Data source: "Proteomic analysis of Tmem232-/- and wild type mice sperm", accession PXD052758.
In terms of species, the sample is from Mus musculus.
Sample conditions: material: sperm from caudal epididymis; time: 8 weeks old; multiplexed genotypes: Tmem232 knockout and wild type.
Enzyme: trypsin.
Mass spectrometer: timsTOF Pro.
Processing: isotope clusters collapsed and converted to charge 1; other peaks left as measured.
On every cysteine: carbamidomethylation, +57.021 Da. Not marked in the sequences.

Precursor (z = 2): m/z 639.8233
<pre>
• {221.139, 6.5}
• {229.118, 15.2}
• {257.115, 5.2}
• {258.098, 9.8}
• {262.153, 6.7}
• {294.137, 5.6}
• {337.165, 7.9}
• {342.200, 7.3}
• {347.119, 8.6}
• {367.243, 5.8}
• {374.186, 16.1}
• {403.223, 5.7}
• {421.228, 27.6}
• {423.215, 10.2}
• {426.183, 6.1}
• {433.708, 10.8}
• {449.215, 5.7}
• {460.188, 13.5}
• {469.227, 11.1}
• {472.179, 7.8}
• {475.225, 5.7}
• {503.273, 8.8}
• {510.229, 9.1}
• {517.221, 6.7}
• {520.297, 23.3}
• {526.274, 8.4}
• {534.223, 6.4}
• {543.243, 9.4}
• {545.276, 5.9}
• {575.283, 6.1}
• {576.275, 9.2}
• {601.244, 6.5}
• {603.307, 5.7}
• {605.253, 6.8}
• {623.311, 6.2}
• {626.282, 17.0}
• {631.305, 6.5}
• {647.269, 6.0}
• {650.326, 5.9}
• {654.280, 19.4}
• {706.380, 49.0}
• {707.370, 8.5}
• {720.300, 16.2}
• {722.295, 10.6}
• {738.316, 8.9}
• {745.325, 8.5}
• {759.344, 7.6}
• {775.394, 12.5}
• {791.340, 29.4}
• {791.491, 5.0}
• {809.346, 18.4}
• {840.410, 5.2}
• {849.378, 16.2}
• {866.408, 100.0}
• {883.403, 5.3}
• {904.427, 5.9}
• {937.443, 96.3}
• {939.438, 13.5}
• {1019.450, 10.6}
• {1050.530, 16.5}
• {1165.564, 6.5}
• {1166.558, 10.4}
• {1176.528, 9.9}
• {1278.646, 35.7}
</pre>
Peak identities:
421.228	y3
520.297	y4
706.380	y5
866.408	y6
433.708	y6 2+
937.443	y7
469.227	y7 2+
1050.530	y8
1165.564	y9
229.118	b2
342.200	b3
759.344	b6
503.273	y4-NH3
849.378	y6-NH3
840.410	b7-H2O
631.305	prec-NH3 2+
1278.646	prec
347.119	int(CW)
423.215	int(WVH)
460.188	int(DIAC)
517.221	int(ACWV)
Proposed sequence: LDIACWVHHK, probability 0.99
Mods: only the fixed ones
Share of listed intensity explained: 55%
Cleavages seen: 7 of 9
From protein: Cathepsin D (Ctsd, P18242)
Residues: 113-122
Species: Mus musculus
Measured neutral mass: 1277.632 Da
Termini: one end was not made by the enzyme